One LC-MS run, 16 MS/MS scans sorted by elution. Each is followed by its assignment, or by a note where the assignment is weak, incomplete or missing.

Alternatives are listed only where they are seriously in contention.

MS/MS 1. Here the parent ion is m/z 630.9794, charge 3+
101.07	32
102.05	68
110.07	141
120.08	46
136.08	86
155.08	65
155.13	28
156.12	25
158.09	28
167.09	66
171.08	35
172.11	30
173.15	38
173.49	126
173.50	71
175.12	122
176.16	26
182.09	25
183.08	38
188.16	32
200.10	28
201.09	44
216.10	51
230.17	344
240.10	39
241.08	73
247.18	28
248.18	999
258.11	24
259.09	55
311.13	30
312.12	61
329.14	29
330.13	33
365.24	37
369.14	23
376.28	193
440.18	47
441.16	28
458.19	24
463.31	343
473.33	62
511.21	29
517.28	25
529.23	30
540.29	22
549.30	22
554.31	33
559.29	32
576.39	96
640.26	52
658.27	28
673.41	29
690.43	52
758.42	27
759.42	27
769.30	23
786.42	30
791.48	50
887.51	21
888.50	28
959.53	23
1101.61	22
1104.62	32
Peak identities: y1 = 376.28, y2 = 463.31, y3 = 576.39, y4 = 690.43, y5 = 791.48, y8 = 1104.62, b2 = 200.10, b3 = 329.14, b4 = 458.19, b5 = 529.23, b6 = 658.27, y4-NH3 = 673.41, y6-H2O = 887.51, y6-NH3 = 888.50, y7-NH3 = 959.53, b2-H2O = 182.09, b2-NH3 = 183.08, b3-H2O = 311.13, b3-NH3 = 312.12, b4-H2O = 440.18, b4-NH3 = 441.16, b5-H2O = 511.21, b6-H2O = 640.26, b7-H2O = 769.30, a1 = 101.07, a2 = 172.11, int(AEE) = 330.13, immonium E = 102.05, whole tag = 230.17
Candidate: QAEEAEEQANTNLSK(tmt)
Match confidence: very high
Alternatives: none found
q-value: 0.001

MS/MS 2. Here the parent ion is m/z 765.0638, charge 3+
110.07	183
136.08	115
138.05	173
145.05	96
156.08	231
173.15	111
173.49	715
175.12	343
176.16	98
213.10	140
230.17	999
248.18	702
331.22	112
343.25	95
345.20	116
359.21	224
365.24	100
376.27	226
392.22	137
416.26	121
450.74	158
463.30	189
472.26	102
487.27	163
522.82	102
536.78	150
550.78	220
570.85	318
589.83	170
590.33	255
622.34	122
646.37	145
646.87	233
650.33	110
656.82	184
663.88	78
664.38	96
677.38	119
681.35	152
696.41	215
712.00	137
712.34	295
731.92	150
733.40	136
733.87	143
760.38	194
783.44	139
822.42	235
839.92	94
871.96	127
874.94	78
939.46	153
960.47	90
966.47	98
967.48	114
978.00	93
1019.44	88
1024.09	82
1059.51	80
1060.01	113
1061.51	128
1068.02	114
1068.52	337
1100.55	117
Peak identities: y1 = 175.12, y3 = 416.26, y7++ = 522.82, y12++ = 822.42, b1 = 359.21, b2 = 487.27, b3 = 650.33, b6 = 1019.44, b11++ = 874.94, b12++ = 939.46, a1 = 331.22, a3 = 622.34, immonium Y = 136.08, whole tag = 230.17
Candidate: (tmt)-EQYEEE(-h2o)TEAK(tmt)AELQR
Match confidence: very low
Alternatives: (tmt)-EQYEE(-h2o)ETEAK(tmt)AELQR, very low; (tmt)-EQYE(-h2o)EETEAK(tmt)AELQR, very low; (tmt)-EQYEEETE(-h2o)AK(tmt)AELQR, very low
The peaks do not settle the modification site.

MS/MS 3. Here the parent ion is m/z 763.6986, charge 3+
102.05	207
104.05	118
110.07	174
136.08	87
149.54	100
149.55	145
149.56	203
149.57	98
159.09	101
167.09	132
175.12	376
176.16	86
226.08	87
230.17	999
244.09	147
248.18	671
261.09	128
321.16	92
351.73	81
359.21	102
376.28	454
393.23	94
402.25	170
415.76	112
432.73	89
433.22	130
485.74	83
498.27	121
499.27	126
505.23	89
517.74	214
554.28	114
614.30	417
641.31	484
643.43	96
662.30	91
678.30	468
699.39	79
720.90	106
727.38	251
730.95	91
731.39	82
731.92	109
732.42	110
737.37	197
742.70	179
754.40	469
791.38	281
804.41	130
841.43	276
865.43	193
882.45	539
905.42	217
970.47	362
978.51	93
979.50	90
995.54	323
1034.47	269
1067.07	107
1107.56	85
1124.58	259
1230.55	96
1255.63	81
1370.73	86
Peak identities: y1 = 175.12, y4 = 554.28, y5 = 641.31, y5++ = 321.16, y6 = 754.40, y7 = 882.45, y8 = 995.54, y8++ = 498.27, y9 = 1124.58, y10 = 1255.63, b4 = 678.30, b5 = 791.38, b6 = 905.42, b7 = 1034.47, y6-NH3 = 737.37, y7-NH3 = 865.43, y7-H2O++ = 432.73, y7-NH3++ = 433.22, y8-NH3 = 978.51, y9-NH3 = 1107.56, b3-CH4SO = 499.27, b4-CH4SO = 614.30, b5-CH4SO = 727.38, b6-CH4SO = 841.43, b7-CH4SO = 970.47, b9-CH4SO = 1230.55, int(NE-H2O) = 226.08, int(NE) = 244.09, int(EM) = 261.09, immonium E = 102.05, immonium M = 104.05, immonium H = 110.07, whole tag = 230.17
Candidate: (tmt)-M(ox)EGDLNEMEIQLSH(cam)ANR
Match confidence: moderate
Alternatives: none found

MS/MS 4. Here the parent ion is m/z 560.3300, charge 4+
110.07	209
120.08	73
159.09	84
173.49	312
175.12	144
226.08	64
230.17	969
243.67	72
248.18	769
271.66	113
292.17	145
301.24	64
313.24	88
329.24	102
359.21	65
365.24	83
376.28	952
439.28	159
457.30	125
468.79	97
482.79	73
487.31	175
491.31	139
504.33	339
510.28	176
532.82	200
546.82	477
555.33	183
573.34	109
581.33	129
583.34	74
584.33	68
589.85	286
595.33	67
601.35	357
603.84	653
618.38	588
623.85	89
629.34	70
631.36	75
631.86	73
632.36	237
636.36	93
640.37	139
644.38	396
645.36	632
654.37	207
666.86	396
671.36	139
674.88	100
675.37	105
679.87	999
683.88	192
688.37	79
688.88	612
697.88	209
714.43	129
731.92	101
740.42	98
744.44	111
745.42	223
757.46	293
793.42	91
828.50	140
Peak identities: y1 = 376.28, y2 = 504.33, y3 = 618.38, b1 = 329.24, b2 = 457.30, b5++ = 439.28, b6++ = 482.79, b7++ = 546.82, b8++ = 603.84, b9++ = 654.37, b10++ = 697.88, y2-NH3 = 487.31, y3-NH3 = 601.35, y4-NH3 = 714.43, b8-NH3++ = 595.33, b9-H2O++ = 645.36, b10-H2O++ = 688.88, b11-H2O++ = 745.42, a1 = 301.24, immonium H = 110.07, whole tag = 230.17
Candidate: (tmt)-VQLLH(cam)SQNTSLINQK(tmt)
Match confidence: moderate
Alternatives: none found

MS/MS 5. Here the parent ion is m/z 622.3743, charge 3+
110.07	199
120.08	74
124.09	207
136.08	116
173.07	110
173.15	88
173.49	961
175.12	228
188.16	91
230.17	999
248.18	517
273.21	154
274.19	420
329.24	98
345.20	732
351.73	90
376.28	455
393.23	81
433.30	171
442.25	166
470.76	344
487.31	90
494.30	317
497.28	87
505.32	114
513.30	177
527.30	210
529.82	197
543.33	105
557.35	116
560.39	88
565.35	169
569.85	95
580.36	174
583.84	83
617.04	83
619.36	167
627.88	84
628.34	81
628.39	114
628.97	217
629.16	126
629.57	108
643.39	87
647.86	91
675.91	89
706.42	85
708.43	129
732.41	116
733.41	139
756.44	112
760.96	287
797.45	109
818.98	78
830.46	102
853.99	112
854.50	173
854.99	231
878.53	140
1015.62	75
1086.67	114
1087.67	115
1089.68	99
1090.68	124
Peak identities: y1 = 376.28, y2 = 433.30, y3 = 580.36, y4 = 708.43, y6 = 878.53, y7++ = 497.28, y8++ = 675.91, y10++ = 760.96, b1 = 345.20, b5++ = 494.30, b6++ = 529.82, a3 = 487.31, int(GIK(tmt)D) = 643.39, immonium F = 120.08, whole tag = 230.17
Candidate: (tmt)-N(deam)GIK(tmt)DAVQFGK(tmt)
Match confidence: very high
Alternatives: none found
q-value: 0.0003

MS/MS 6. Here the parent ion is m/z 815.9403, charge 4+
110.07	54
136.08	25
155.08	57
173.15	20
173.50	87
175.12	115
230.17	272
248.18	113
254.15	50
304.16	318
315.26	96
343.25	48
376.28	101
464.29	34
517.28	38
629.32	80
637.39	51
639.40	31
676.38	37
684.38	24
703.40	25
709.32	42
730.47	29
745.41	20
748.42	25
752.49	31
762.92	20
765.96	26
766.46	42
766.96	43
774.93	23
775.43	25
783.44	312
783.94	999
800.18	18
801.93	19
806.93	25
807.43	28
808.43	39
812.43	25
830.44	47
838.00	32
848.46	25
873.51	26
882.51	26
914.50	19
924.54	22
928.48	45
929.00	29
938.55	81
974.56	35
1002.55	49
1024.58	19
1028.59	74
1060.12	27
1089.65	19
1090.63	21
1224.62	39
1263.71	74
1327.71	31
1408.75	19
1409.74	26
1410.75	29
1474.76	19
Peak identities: y1 = 376.28, y4 = 637.39, b4++ = 464.29, b10++ = 801.93, b11++ = 830.44, b16+++ = 745.41, immonium H = 110.07, whole tag = 230.17
Candidate: (tmt)-QK(tmt)PDGVFEENGPVIHQEM(ox)IGGFK(tmt) isolated at M+1
Match confidence: moderate
Alternatives: (tmt)-QK(tmt)PDGVFEENGP(ox)VIHQEMIGGFK(tmt) isolated at M+1, very low
The peaks do not settle the modification site.

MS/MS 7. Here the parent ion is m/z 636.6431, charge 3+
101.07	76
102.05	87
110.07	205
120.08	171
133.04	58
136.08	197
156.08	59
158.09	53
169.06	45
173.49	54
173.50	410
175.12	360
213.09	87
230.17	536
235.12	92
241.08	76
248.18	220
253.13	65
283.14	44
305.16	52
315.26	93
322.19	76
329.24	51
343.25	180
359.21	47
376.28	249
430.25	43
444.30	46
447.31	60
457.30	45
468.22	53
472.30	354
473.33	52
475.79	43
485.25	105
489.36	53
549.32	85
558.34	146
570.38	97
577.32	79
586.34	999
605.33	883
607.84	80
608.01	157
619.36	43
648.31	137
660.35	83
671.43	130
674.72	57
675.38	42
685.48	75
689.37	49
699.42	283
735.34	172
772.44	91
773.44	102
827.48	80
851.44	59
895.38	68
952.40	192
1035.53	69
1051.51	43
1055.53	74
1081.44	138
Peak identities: none made
Candidate: no reliable match

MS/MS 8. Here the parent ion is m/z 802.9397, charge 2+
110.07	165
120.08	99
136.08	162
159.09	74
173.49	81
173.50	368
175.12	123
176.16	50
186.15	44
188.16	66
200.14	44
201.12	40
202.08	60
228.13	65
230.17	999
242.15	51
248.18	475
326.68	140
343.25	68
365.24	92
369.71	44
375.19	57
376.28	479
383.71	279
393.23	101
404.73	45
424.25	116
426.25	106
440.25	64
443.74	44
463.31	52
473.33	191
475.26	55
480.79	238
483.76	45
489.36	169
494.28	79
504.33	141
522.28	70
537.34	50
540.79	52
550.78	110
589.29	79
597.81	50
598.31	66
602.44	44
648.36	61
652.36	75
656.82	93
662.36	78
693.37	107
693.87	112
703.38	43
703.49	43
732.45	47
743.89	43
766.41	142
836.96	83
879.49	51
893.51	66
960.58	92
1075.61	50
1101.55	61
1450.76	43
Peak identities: y1 = 376.28, y2 = 504.33, b1 = 393.23, b2 = 522.28, b7 = 1101.55, y8-NH3++ = 598.31, a1 = 365.24, a2 = 494.28, immonium F = 120.08, immonium Y = 136.08, whole tag = 230.17
Candidate: (tmt)-YEFGIFN(deam)QK(tmt)
Match confidence: high
Alternatives: none found
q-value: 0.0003

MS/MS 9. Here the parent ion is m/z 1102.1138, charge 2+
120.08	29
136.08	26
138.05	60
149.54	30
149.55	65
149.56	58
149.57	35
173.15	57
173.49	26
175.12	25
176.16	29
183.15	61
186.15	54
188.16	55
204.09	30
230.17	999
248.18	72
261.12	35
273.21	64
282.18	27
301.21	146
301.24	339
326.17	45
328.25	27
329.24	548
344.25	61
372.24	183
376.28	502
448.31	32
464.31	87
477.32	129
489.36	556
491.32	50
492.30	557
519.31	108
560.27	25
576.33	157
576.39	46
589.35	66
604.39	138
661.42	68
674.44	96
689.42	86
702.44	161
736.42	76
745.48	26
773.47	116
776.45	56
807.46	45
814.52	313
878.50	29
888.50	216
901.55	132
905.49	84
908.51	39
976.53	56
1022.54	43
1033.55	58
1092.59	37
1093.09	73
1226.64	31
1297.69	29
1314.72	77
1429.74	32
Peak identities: y1 = 376.28, y2 = 489.36, y3 = 604.39, y5 = 814.52, y6 = 901.55, y10 = 1314.72, y11 = 1429.74, b1 = 329.24, b2 = 492.30, b3 = 589.35, b4 = 702.44, b5 = 773.47, b6 = 888.50, y10-NH3 = 1297.69, a1 = 301.24, a2 = 464.31, a4 = 674.44, a5 = 745.48, int(YP) = 261.12, int(PIA) = 282.18, int(PID) = 326.17, immonium Y = 136.08, whole tag = 230.17
Candidate: (tmt)-VYPIAN(deam)GNNQSPIDIK(tmt) isolated at M+1
Match confidence: high
Alternatives: none found
From protein: Carbonic anhydrase (CA1, A0A8D0JYP3) | Taxon: Sus scrofa

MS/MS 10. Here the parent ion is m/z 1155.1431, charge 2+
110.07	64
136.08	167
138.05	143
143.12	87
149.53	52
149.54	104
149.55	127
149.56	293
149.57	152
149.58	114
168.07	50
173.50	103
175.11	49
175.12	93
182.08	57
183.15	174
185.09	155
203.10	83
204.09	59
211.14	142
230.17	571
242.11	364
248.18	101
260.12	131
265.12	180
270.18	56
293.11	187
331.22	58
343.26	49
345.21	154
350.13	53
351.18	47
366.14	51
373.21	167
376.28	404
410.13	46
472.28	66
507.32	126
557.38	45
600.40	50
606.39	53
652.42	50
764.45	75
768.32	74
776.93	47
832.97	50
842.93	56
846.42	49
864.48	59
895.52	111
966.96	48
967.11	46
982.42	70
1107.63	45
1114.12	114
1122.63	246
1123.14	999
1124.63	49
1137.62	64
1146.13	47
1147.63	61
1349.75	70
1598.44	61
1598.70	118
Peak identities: y1 = 376.28, y2 = 507.32, y3 = 606.39, y5 = 764.45, y8 = 1107.63, y10 = 1349.75, b1 = 331.22, b3 = 600.40, y13-NH3++ = 846.42, b6-CH4SO = 895.52, precursor-CH4SO++ = 1122.63, precursor-NH3++ = 1146.13, whole tag = 230.17, precursor-CH4SO++ 13C = 1123.14
Candidate: (tmt)-TIRPM(ox)DIETIEASVMK(tmt) isolated at M+1
Match confidence: moderate
Alternatives: (tmt)-TIRP(ox)MDIETIEASVMK(tmt) isolated at M+1, very low
The peaks do not settle the modification site.

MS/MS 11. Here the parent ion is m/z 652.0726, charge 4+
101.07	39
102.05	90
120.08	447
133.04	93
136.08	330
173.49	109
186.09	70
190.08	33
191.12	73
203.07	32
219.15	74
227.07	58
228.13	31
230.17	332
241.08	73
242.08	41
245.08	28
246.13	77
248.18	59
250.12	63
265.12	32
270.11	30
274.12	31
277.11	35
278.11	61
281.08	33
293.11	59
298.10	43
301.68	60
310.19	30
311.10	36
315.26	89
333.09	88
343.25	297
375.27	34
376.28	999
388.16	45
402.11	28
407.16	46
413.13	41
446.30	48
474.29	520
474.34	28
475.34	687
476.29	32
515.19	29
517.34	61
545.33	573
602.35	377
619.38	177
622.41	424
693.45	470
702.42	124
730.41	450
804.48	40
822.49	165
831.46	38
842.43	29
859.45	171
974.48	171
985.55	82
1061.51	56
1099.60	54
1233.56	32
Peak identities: y1 = 376.28, y2 = 475.34, y3 = 622.41, y4 = 693.45, y5 = 822.49, y6 = 985.55, y7 = 1099.60, b1 = 343.25, b2 = 474.29, b3 = 545.33, b4 = 602.35, b5 = 730.41, b6 = 859.45, b7 = 974.48, b8 = 1061.51, b10 = 1233.56, y5-H2O = 804.48, b6-NH3 = 842.43, a1 = 315.26, a2 = 446.30, a3 = 517.34, a5 = 702.42, a6 = 831.46, int(GQ) = 186.09, int(DS) = 203.07, int(ED-H2O) = 227.07, int(IN) = 228.13, int(ED) = 245.08, int(C(cam)I-CO) = 246.13, int(NY-CO) = 250.12, int(YE-CO) = 265.12, int(C(cam)I) = 274.12, int(NY) = 278.11, int(YE) = 293.11, int(N(deam)GC(cam)) = 333.09, int(C(cam)IN) = 388.16, int(NYE) = 407.16, immonium Q = 101.07, immonium E = 102.05, immonium F = 120.08, immonium C(cam) = 133.04, immonium Y = 136.08, whole tag = 230.17
Candidate: (tmt)-LMAGQEDSN(deam)GC(cam)INYEAFVK(tmt)
Match confidence: high
Alternatives: none found
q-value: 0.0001

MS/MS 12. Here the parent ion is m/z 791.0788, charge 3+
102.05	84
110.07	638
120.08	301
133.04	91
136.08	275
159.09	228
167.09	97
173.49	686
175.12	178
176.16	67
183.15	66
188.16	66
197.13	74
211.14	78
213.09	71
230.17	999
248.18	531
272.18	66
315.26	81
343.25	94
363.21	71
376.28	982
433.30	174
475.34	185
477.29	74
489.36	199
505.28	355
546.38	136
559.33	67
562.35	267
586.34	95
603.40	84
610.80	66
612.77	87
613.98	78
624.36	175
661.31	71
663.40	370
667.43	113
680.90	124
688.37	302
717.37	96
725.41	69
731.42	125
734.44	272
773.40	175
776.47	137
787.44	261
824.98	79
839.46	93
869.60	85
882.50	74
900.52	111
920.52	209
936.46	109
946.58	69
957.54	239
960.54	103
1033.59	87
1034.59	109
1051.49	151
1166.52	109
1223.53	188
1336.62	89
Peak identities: y1 = 376.28, y2 = 562.35, y3 = 663.40, y4 = 734.44, y5 = 920.52, b3 = 505.28, b6 = 773.40, b7 = 936.46, b8 = 1051.49, b9 = 1166.52, b10 = 1223.53, b11 = 1336.62, a3 = 477.29, immonium Y = 136.08, immonium W = 159.09, whole tag = 230.17
Candidate: (tmt)-SSTPNGYDN(deam)GIIWATWK(tmt) isolated at M+2
Match confidence: high
Alternatives: none found
From protein: Fibrinogen gamma chain (FGG, A0A8D1JIK3) | Taxon: Sus scrofa

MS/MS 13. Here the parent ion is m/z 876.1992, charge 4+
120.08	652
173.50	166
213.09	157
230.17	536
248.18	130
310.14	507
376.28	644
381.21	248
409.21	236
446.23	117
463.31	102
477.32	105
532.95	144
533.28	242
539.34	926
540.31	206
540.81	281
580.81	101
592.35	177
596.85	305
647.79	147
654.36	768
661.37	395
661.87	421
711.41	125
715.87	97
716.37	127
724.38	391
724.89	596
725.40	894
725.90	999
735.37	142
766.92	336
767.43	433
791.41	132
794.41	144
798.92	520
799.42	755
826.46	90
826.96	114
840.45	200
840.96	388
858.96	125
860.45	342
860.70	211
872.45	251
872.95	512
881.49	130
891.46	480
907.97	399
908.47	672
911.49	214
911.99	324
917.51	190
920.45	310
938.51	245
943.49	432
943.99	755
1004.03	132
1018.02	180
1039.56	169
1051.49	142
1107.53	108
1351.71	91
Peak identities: y1 = 376.28, y2 = 539.34, y3 = 654.36, y5 = 881.49, y6 = 938.51, y7 = 1039.56, y11++ = 735.37, b5++ = 540.31, b6++ = 596.85, b7++ = 661.37, b8++ = 725.40, b9++ = 798.92, b10++ = 872.45, b11++ = 907.97, b12++ = 943.49, immonium F = 120.08, whole tag = 230.17, b7++ 13C = 661.87, b8++ 13C = 725.90, b9++ 13C = 799.42, b10++ 13C = 872.95, b11++ 13C = 908.47, b12++ 13C = 943.99
Candidate: (tmt)-FSK(tmt)EEIEQM(ox)FAAFPPDVTGNLDYK(tmt), carrying a sodium ion in place of a proton (+21.982 Da) at an undetermined site
Match confidence: high
Alternatives: none found

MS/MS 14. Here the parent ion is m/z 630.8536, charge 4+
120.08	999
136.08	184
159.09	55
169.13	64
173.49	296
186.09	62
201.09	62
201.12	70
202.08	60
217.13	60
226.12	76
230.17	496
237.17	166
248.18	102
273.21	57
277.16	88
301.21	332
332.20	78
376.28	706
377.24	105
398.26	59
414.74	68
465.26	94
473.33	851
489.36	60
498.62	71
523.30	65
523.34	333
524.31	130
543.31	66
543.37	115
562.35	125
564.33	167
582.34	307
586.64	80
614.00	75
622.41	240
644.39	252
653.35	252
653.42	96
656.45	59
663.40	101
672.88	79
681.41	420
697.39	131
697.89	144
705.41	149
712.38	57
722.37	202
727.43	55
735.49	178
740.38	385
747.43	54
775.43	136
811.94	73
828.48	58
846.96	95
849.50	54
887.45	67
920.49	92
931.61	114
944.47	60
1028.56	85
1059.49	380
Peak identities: none made
Candidate: unassigned

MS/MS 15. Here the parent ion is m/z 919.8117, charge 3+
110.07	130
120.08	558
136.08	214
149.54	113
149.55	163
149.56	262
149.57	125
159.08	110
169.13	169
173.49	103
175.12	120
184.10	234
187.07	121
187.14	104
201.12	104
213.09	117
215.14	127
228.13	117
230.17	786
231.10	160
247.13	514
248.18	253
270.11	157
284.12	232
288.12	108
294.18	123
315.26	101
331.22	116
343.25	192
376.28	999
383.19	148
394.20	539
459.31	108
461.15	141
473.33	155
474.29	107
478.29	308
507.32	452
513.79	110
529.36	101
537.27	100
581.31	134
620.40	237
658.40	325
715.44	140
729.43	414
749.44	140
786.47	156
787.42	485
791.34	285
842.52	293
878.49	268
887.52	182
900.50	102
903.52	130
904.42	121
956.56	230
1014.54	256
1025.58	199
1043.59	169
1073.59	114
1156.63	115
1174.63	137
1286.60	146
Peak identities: y1 = 175.12, y6 = 791.34, y7 = 904.42, y11 = 1286.60, b1 = 331.22, b2 = 478.29, b5 = 787.42, b6 = 900.50, b7 = 1014.54, immonium F = 120.08, whole tag = 230.17
Candidate: (tmt)-TFPPDLNFLPVPGEVLPEEC(cam)TR isolated at M+1
Match confidence: high
Alternatives: none found
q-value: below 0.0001

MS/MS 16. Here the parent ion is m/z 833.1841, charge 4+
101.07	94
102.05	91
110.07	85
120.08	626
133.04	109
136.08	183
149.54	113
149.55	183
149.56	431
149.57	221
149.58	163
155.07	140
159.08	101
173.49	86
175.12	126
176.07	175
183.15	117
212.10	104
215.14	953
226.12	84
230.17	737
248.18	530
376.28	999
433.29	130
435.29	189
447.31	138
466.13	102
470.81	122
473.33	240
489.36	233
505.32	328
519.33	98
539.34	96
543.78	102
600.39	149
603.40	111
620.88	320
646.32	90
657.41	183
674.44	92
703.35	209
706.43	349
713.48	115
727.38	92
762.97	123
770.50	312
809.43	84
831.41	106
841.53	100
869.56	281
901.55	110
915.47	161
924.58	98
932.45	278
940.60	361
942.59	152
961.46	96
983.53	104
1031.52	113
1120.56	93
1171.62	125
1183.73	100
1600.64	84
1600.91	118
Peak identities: y1 = 175.12, y16++ = 915.47, y6-NH3 = 646.32, immonium Q = 101.07, immonium E = 102.05, immonium F = 120.08, immonium C(cam) = 133.04, whole tag = 230.17
Candidate: (tmt)-AQPARPPGDPQGVAFVGRVC(cam)ETFSARSSR
Match confidence: very low
Alternatives: none found

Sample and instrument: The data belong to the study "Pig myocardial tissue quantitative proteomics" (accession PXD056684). Organism(s): Sus scrofa domesticus. Sample details: strain: Large White; material: myocardial tissue. The proteins had been digested by trypsin. How were the spectra acquired? On Orbitrap Fusion, using HCD.